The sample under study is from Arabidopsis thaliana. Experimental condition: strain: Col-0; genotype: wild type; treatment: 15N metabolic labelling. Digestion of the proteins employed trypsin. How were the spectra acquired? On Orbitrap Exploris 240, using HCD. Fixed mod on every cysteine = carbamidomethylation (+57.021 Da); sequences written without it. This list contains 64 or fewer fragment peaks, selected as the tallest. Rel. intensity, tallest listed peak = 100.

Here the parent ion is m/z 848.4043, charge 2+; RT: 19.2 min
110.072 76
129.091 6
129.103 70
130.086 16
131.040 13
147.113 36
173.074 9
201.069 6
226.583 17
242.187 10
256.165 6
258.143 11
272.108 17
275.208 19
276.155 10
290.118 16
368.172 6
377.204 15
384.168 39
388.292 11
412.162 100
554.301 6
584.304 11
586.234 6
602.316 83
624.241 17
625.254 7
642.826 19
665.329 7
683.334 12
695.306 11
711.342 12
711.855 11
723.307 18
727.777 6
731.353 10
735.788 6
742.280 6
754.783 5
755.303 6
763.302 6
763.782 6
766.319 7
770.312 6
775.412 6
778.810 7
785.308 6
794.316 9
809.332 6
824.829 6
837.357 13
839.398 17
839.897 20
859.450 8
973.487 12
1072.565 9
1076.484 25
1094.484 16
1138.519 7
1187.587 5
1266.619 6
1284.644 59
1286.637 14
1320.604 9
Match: [Gln->pyro-Glu]-QYHPDVNKEPGATEK (secure)
Modified residues: cyclisation to pyroglutamate on the N-terminus; Molecular formula: C74H110N20O26; Theoretical neutral mass: 1694.7900 Da; Mass error: +2.4 ppm; Explained intensity: 71%; Bond coverage: 11 of 14; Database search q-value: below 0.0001; Precursor neutral mass: 1694.794 Da; Residues whose order the peaks leave open: Q1-Y2, P10-A12
What each peak is: 110.072 = imm. H, 129.103 = y(1)-H2O, 130.086 = y(1)-NH3, 147.113 = y(1), 258.143 = y(2)-H2O, 276.155 = y(2), 377.204 = y(3), 384.168 = a(3), 412.162 = b(3), 584.304 = y(6)-H2O, 602.316 = y(6), 624.241 = b(5), 642.826 = y(12)(2+), 683.334 = int PDVNKE, 711.342 = y(13)(2+), 723.307 = b(6), 731.353 = y(7), 837.357 = b(7), 839.398 = precursor-H2O(2+), 839.897 = precursor-NH3(2+), 859.450 = y(8), 973.487 = y(9), 1072.565 = y(10), 1076.484 = b(9)-H2O, 1094.484 = b(9), 1187.587 = y(11), 1266.619 = y(12)-H2O, 1284.644 = y(12)